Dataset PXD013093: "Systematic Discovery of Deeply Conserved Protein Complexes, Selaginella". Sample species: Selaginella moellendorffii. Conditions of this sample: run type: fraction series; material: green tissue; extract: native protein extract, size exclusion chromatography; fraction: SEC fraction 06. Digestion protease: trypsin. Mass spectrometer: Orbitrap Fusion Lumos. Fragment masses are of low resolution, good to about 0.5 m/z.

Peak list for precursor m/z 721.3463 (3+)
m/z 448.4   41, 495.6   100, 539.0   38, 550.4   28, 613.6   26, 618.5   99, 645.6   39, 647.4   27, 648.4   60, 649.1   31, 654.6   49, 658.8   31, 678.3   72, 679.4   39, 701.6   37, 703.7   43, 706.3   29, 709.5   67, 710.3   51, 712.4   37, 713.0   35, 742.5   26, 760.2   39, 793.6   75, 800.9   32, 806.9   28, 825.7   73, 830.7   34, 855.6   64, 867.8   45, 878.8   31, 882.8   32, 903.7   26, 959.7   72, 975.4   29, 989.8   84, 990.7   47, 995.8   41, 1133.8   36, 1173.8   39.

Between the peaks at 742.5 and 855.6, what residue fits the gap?
Taking the difference yields 113.1, in agreement with leucine or isoleucine (L/I), residue mass 113.1.

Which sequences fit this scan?
FKDGYMISSGSPVNEFIDR - 99%

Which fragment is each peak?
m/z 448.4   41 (b4), 495.6   100 (unassigned), 539.0   38 (y9(2+)), 550.4   28 (y4), 613.6   26 (unassigned), 618.5   99 (unassigned), 645.6   39 (unassigned), 647.4   27 (unassigned), 648.4   60 (unassigned), 649.1   31 (unassigned), 654.6   49 (y12(2+)), 658.8   31 (unassigned), 678.3   72 (unassigned), 679.4   39 (unassigned), 701.6   37 (unassigned), 703.7   43 (unassigned), 706.3   29 (unassigned), 709.5   67 (unassigned), 710.3   51 (unassigned), 712.4   37 (unassigned), 713.0   35 (unassigned), 742.5   26 (b6), 760.2   39 (unassigned), 793.6   75 (y6), 800.9   32 (unassigned), 806.9   28 (b15(2+)), 825.7   73 (unassigned), 830.7   34 (unassigned), 855.6   64 (b7), 867.8   45 (unassigned), 878.8   31 (unassigned), 882.8   32 (unassigned), 903.7   26 (unassigned), 959.7   72 (unassigned), 975.4   29 (unassigned), 989.8   84 (y8), 990.7   47 (y8 M+1), 995.8   41 (unassigned), 1133.8   36 (y10), 1173.8   39 (b11).

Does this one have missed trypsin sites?
No cut occurred after K2, so the count is 1.

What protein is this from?
40S ribosomal protein S3 (SELMODRAFT_438700, D8QYU4), residues 158 to 176; it is shared, with other genes numbering 1.